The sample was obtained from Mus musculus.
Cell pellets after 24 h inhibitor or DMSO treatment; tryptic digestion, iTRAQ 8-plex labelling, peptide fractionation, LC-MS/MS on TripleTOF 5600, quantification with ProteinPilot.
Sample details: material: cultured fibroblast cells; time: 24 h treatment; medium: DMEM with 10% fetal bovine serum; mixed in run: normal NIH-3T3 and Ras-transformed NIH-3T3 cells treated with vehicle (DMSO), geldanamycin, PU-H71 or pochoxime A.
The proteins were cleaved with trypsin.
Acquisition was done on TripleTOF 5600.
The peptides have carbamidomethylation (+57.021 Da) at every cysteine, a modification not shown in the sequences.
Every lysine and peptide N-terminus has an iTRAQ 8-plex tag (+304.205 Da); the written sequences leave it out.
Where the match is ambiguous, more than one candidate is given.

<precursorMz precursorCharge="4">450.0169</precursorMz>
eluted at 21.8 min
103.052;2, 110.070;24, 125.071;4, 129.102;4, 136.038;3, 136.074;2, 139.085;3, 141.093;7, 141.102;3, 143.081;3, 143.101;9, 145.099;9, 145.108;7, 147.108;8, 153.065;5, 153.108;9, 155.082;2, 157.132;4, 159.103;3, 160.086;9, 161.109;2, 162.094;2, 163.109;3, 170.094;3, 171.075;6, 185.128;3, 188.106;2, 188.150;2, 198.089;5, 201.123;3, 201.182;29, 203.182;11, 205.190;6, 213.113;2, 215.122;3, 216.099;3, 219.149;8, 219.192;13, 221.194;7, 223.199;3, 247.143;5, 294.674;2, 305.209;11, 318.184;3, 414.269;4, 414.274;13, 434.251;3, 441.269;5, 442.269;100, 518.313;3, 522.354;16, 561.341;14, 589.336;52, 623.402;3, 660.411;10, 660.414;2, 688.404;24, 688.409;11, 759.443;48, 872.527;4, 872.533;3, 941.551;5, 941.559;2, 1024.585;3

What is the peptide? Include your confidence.
HFVALSTNTAK - 99%

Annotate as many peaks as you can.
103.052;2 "none", 110.070;24 "Imm-H", 125.071;4 "none", 129.102;4 "none", 136.038;3 "none", 136.074;2 "none", 139.085;3 "none", 141.093;7 "none", 141.102;3 "none", 143.081;3 "none", 143.101;9 "none", 145.099;9 "none", 145.108;7 "none", 147.108;8 "none", 153.065;5 "none", 153.108;9 "none", 155.082;2 "none", 157.132;4 "int. AL-CO", 159.103;3 "none", 160.086;9 "none", 161.109;2 "none", 162.094;2 "none", 163.109;3 "none", 170.094;3 "none", 171.075;6 "none", 185.128;3 "int. AL", 188.106;2 "none", 188.150;2 "none", 198.089;5 "int. TN-H2O", 201.123;3 "int. LS", 201.182;29 "none", 203.182;11 "none", 205.190;6 "none", 213.113;2 "none", 215.122;3 "none", 216.099;3 "int. TN", 219.149;8 "int. FV-CO", 219.192;13 "none", 221.194;7 "none", 223.199;3 "none", 247.143;5 "int. FV", 294.674;2 "none", 305.209;11 "intact tag", 318.184;3 "none", 414.269;4 "none", 414.274;13 "a(1)", 434.251;3 "none", 441.269;5 "none", 442.269;100 "b(1)", 518.313;3 "none", 522.354;16 "y(2)", 561.341;14 "a(2)", 589.336;52 "b(2)", 623.402;3 "y(3)", 660.411;10 "none", 660.414;2 "a(3)", 688.404;24 "none", 688.409;11 "b(3)", 759.443;48 "b(4)", 872.527;4 "b(5)", 872.533;3 "none", 941.551;5 "b(6)-H2O", 941.559;2 "none", 1024.585;3 "none"

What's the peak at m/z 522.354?
That peak, m/z 522.354, is y(2): the last 2 residues (AK), charge 1+.